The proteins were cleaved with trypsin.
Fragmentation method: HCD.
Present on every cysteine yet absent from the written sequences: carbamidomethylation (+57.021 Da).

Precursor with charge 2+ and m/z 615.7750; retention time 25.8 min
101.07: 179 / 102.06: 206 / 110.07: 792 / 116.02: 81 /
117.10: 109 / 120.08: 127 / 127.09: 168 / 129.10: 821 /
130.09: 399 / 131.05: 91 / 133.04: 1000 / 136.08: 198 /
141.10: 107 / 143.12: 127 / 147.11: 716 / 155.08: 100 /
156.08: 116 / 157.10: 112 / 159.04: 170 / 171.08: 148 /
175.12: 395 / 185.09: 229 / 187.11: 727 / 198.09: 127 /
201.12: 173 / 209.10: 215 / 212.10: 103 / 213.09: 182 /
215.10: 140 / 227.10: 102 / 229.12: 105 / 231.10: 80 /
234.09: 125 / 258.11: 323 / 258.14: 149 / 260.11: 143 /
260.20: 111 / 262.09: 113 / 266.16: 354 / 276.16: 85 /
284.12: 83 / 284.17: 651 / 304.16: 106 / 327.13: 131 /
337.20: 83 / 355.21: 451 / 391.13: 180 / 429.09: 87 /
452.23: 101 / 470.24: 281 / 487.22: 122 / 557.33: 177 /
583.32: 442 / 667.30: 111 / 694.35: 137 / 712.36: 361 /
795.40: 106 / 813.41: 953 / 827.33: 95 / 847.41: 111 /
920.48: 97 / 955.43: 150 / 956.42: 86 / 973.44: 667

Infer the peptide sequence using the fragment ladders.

Precursor m/z = 615.7750, charge = 2+, neutral mass = 1229.535 Da.

y series, read from the C-terminus, starting from water plus a proton (19.018):
y1 147.11: +128.09 = K
y2 284.17: +137.06 = H
y3 355.21: +71.04 = A
y4 470.24: +115.03 = D
y5 583.32: +113.08 = L/I
y6 712.36: +129.04 = E
y7 813.41: +101.05 = T
y8 973.44: +160.03 = C(+57.02)
What remains between the final y ion and the whole peptide (MH+)? 257.10 = a gap consistent with A + W, or C(+57.02) + P, or E + Q

b-ion series, N-terminus onward, starting at 1.007 (a proton):
b1 159.04: +158.03 = D with the terminal +43.01
b2 258.11: +99.07 = V

We match the spectrum to [Carbamyl]-DVCTELDAHK, calculated mass 1229.535 Da. The steps do not tell L from I, so the letters chosen there are not shown by the ladders.

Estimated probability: 99%
Annotation:
m/z 102.06: imm(E)
m/z 110.07: imm(H)
m/z 129.10: y1-18
m/z 130.09: y1-17
m/z 131.05: a1
m/z 133.04: imm(C(cam))
m/z 147.11: y1
m/z 159.04: b1
m/z 201.12: int(LD-28)
m/z 209.10: int(AH)
m/z 213.09: int(TE-18)
m/z 229.12: int(LD)
m/z 231.10: int(TE)
m/z 234.09: int(CT-28)
m/z 258.11: b2
m/z 260.11: int(VC)
m/z 262.09: int(CT)
m/z 266.16: y2-18
m/z 284.17: y2
m/z 337.20: y3-18
m/z 355.21: y3
m/z 391.13: int(CTE)
m/z 452.23: y4-18
m/z 470.24: y4
m/z 487.22: y8^2
m/z 583.32: y5
m/z 694.35: y6-18
m/z 712.36: y6
m/z 795.40: y7-18
m/z 813.41: y7
m/z 955.43: y8-18
m/z 956.42: y8-17
m/z 973.44: y8